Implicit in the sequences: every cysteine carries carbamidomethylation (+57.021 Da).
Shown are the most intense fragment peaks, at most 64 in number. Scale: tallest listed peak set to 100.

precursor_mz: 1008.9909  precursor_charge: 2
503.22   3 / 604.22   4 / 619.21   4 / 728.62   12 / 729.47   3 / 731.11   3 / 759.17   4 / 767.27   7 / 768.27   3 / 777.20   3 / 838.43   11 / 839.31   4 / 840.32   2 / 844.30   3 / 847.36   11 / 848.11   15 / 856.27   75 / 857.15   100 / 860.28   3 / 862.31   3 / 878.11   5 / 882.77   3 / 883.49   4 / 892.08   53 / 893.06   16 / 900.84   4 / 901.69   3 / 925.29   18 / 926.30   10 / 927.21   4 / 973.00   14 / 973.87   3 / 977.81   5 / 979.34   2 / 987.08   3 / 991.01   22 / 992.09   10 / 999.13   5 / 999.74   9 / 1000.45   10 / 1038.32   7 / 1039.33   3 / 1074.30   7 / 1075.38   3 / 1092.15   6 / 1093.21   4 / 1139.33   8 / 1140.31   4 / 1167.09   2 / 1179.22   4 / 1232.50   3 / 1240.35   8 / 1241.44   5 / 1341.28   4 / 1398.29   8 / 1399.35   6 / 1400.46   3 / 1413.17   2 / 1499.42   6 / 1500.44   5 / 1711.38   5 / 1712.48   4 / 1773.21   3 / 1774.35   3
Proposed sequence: YAAPDTGTTTLSAYTSTAPK - 99%
PTMs: none
Formula: C88H137N21O33
Calculated monoisotopic mass: 2015.9688 Da
Mass error: -0.8 ppm
Matched intensity: 53%
Cleavages seen: 12 of 19
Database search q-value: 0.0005
Precursor neutral mass: 2015.967 Da
Residues the ladder does not order: Y1-A2, P4-D5, G7-T8, S16-K20
Fragment annotation: 503.22 [y5] | 604.22 [y6] | 619.21 [b6] | 759.17 [b8-H2O] | 767.27 [y7] | 768.27 [y7+i] | 777.20 [b8] | 838.43 [y8] | 839.31 [y8+i] | 847.36 [y17-H2O^2] | 856.27 [y17^2] | 860.28 [b9-H2O] | 878.11 [b9] | 892.08 [y18^2] | 925.29 [y9] | 926.30 [y9+i] | 979.34 [b10] | 999.74 [p-H2O^2] | 1038.32 [y10] | 1039.33 [y10+i] | 1074.30 [b11-H2O] | 1075.38 [b11-H2O+i] | 1092.15 [b11] | 1093.21 [b11+i] | 1139.33 [y11] | 1140.31 [y11+i] | 1179.22 [b12] | 1240.35 [y12] | 1241.44 [y12+i] | 1398.29 [y14] | 1399.35 [y14+i] | 1499.42 [y15] | 1500.44 [y15+i]

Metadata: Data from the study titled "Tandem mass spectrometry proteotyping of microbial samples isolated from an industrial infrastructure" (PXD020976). enzyme=trypsin. The spectra were recorded on LTQ Orbitrap. Fragment m/z values are accurate only to about 0.5.